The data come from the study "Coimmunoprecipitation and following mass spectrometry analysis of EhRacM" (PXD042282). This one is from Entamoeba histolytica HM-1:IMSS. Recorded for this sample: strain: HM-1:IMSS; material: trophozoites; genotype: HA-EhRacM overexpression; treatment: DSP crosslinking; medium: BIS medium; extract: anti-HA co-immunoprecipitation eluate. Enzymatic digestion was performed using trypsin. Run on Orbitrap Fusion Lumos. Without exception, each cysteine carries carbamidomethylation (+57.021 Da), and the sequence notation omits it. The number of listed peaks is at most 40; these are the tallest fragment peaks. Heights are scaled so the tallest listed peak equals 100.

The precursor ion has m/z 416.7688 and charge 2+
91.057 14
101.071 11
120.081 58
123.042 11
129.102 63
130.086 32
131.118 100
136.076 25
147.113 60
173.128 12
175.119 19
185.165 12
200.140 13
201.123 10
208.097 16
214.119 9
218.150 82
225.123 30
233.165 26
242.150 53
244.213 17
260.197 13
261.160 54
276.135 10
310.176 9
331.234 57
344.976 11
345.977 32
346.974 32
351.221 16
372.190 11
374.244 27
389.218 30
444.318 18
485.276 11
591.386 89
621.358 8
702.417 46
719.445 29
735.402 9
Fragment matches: 101.071 (Q immonium); 120.081 (F immonium); 129.102 (y1-H2O); 130.086 (y1-NH3); 147.113 (y1); 200.140 (y2-H2O); 201.123 (y2-NH3); 218.150 (y2); 225.123 (b2-NH3); 233.165 (internal-FI-CO); 242.150 (b2); 261.160 (internal-FI); 276.135 (internal-QF); 331.234 (y3); 372.190 (b3-NH3); 374.244 (internal-FII); 389.218 (b3); 444.318 (y4); 485.276 (b4-NH3); 591.386 (y5); 702.417 (y6-NH3); 719.445 (y6)
Putative IDs:
  LQFIIAK - 0.99
Modifications: none
Calculated mass: 831.5218 Da
Bond coverage: 6 of 6
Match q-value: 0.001
Protein match: HECT-type E3 ubiquitin transferase (EHI_011530, C4M9I9)
Location: 610-616
Taxon: Entamoeba histolytica